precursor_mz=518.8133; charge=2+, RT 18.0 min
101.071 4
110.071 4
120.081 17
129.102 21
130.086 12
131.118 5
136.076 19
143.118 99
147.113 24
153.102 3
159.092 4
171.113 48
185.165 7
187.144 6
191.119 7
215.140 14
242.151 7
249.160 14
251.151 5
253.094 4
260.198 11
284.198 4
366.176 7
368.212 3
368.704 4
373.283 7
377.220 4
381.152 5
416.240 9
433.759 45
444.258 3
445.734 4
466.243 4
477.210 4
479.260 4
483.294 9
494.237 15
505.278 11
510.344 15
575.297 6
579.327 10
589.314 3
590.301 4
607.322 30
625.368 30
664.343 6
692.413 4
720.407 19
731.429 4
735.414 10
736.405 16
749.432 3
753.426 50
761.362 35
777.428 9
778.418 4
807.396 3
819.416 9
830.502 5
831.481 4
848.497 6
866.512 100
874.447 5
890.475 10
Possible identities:
1) AVLQDHLLK: near certain
Modifications: none | Mass error: +4.2 ppm | Intensity explained: 68% | Source protein: Molybdate/tungstate import ATP-binding protein WtpC (MMP1198, Q6LXZ5) | Species: Methanococcus maripaludis | Observed mass: 1035.612 Da
Fragment ions:
866.51  y7
143.12  a2
753.43  y6
171.11  b2
433.76  y7^2
625.37  y5
147.11  y1
129.10  y1-H2O
736.41  y6-NH3
510.34  y4
494.24  LQDH internal
130.09  y1-NH3
260.20  y2
735.41  y6-H2O
777.43  b7
483.29  y8^2
373.28  y3
242.15  LQ internal
366.18  DHL internal
848.50  y7-H2O
664.34  b6
381.15  QDH internal
251.15  HL internal
377.22  y6^2
284.20  b3
101.07  imm. Q
110.07  imm. H
479.26  DHLL internal
368.70  y6-NH3^2
253.09  DH internal
749.43  a7
368.21  y6-H2O^2
153.10  b2-H2O

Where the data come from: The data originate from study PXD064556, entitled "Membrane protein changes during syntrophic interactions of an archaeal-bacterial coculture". Species in the dataset: Nitratidesulfovibrio vulgaris str. Hildenborough and Methanococcus maripaludis S2. Sample details: treatment: monoculture; material: whole cells; medium: CCMA medium, anaerobic, 37 °C; time: stationary phase. Cleaved with trypsin. MS instrument: Orbitrap Exploris 480 | fragmentation: HCD.